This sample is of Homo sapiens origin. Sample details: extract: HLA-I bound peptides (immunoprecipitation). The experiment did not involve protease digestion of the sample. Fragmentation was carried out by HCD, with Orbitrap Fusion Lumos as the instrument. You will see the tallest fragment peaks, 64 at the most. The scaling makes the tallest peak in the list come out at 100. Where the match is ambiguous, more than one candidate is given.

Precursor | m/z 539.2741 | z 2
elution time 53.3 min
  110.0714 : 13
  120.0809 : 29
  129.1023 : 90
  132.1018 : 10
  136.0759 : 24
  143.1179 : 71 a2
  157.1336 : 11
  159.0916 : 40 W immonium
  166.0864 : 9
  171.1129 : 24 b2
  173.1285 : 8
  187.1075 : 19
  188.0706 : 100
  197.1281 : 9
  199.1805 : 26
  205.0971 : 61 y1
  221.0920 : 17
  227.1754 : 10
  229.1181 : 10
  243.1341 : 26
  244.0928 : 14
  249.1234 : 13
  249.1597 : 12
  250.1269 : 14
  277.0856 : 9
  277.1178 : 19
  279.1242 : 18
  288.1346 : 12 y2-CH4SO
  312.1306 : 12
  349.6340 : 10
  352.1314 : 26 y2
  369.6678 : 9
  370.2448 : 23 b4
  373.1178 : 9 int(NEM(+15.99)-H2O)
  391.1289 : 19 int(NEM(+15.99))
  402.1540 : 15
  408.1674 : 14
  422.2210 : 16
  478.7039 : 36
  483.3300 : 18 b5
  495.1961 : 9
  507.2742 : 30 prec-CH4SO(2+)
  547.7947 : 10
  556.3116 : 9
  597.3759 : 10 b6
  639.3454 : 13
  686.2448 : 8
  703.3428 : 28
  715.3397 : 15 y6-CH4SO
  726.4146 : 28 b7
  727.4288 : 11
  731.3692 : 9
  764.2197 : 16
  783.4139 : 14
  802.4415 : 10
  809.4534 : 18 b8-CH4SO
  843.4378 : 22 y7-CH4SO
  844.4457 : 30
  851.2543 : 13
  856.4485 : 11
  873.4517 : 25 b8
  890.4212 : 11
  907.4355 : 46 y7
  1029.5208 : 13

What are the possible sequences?
  AVKALNEM(+15.99)W | 0.99

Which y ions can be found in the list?
y1, y2 and y7.

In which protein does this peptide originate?
Sister chromatid cohesion protein PDS5 homolog A (PDS5A, Q29RF7), residues 498 to 506 (not unique: other genes encoding it, 1).

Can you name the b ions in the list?
b2, b4, b5, b6, b7 and b8.